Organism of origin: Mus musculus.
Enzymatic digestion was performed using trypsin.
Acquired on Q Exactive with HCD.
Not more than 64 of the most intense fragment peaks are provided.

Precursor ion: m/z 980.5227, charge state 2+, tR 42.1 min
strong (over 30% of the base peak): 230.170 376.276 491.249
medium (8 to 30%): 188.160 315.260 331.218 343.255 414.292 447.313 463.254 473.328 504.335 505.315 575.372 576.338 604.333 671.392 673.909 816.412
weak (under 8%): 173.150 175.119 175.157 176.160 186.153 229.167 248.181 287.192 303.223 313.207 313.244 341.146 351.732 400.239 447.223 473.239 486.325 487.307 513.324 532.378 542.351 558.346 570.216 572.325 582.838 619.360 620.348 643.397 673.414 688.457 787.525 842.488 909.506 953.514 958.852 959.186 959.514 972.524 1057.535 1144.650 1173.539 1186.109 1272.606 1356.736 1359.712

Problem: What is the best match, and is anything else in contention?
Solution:
* (+229.16)-TC(+57.02)LPDQNDVIQAK(+229.16)	strong

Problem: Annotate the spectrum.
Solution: whole tag 230.17, a1 303.22, b1 331.22, int. PDQ 341.15, y1 376.28, y2 447.31, a2 463.25, b2-H2O 473.24, b2 491.25, y3-NH3 558.35, int. PDQND 570.22, y3 575.37, a3 576.34, b3 604.33, y4 688.46, y5 787.53, b5 816.41, y8 1144.65, b8 1173.54, b9 1272.61, y10 1356.74

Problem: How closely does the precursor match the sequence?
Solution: The expected m/z is 980.5323, making the error -9.8 ppm.

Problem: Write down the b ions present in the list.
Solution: b1, b2, b3, b5, b8 and b9.